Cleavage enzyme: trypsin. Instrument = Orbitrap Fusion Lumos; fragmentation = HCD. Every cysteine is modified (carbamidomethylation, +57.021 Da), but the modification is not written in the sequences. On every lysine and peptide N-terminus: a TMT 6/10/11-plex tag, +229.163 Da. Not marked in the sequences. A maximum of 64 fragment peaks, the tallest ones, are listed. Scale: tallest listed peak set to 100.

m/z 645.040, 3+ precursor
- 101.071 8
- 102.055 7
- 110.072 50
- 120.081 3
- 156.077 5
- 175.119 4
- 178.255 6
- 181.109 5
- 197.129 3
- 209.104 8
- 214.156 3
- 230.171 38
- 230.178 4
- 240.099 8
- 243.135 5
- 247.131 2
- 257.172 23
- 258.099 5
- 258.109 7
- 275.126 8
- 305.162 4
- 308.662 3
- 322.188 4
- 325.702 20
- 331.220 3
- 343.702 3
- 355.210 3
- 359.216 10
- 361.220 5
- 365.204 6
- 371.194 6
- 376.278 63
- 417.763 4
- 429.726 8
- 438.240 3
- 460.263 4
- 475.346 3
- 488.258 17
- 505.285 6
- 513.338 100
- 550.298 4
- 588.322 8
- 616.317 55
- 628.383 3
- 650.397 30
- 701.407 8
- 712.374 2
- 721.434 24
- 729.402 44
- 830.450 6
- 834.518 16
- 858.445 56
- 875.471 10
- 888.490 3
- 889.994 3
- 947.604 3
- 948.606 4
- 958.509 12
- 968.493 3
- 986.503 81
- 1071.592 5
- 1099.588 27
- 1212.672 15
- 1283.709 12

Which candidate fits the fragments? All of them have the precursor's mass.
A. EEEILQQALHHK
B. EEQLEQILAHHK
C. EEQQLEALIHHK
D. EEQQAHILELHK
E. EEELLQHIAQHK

B
Series b and y, matched ions: 11 for A, 19 for B, 11 for C, 6 for D and 5 for E.

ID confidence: 99%
Fragment annotation: Imm-Q = 101.071 | Imm-E = 102.055 | Imm-H = 110.072 | internal AH-CO = 181.109 | internal AH = 209.104 | tag ion = 230.171 | internal EQ-H2O = 240.099 | internal LE = 243.135 | internal HH-CO = 247.131 | y(2)++ = 257.172 | internal EQ = 258.109 | internal HH = 275.126 | internal LAH = 322.188 | y(3)++ = 325.702 | a(1)+ = 331.220 | b(1)+ = 359.216 | y(4)++ = 361.220 | internal EQL = 371.194 | y(1)+ = 376.278 | y(5)++ = 417.763 | a(2)+ = 460.263 | b(2)+ = 488.258 | y(2)+ = 513.338 | a(3)+ = 588.322 | b(3)+ = 616.317 | y(3)+ = 650.397 | a(4)+ = 701.407 | b(4)-NH3+ = 712.374 | y(4)+ = 721.434 | b(4)+ = 729.402 | a(5)+ = 830.450 | y(5)+ = 834.518 | b(5)+ = 858.445 | y(6)+ = 947.604 | y(6)+ isotope = 948.606 | a(6)+ = 958.509 | b(6)-H2O+ = 968.493 | b(6)+ = 986.503 | a(7)+ = 1071.592 | b(7)+ = 1099.588 | b(8)+ = 1212.672 | b(9)+ = 1283.709